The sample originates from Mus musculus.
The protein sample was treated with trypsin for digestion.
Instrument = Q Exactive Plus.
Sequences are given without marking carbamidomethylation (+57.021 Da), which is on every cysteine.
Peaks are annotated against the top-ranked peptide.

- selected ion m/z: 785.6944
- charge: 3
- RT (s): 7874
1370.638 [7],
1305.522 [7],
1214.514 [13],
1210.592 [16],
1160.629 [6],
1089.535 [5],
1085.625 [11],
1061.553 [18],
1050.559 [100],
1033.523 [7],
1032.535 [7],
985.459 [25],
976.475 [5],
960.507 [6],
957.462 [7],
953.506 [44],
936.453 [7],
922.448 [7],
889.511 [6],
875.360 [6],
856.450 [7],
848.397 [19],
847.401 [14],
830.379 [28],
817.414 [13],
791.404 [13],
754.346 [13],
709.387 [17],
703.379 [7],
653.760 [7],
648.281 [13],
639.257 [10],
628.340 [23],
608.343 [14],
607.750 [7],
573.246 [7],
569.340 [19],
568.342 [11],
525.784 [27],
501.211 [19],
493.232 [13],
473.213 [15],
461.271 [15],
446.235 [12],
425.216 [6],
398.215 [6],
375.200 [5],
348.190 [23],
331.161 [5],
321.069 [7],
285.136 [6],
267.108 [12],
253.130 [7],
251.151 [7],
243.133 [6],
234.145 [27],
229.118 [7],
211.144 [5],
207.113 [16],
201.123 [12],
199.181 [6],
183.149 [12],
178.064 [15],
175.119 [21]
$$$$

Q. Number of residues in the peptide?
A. Residue count: 19.

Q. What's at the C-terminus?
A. Lysine, written K.

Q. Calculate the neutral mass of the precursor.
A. 2354.061 Da, obtained as 3 × (m/z − 1.00728).

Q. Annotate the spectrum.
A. [(201.123, "int. SI"), (207.113, "a2"), (234.145, "y2"), (251.151, "int. IH"), (267.108, "int. EH"), (285.136, "int. HF"), (321.069, "int. CC"), (331.161, "y3-NH3"), (348.190, "y3"), (461.271, "y4"), (473.213, "a4"), (493.232, "b8++"), (501.211, "b4"), (525.784, "y9++"), (573.246, "b9++"), (608.343, "y5"), (648.281, "b5"), (703.379, "int. PPFTFL"), (709.387, "y6"), (754.346, "y12++"), (830.379, "b7-H2O"), (848.397, "b7"), (856.450, "y7"), (953.506, "y8"), (957.462, "a8"), (985.459, "b8"), (1032.535, "y9-H2O"), (1033.523, "y9-NH3"), (1050.559, "y9"), (1210.592, "y10"), (1305.522, "b10"), (1370.638, "y11")]

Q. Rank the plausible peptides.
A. FSEHFSIHCCPPFTFLNSK
How sure: 99%

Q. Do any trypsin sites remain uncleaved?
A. Count: 0.

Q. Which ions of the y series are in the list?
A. y2, y3, y4, y5, y6, y7, y8, y9, y10, y11 and y12.

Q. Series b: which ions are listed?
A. b4, b5, b7, b8, b9 and b10.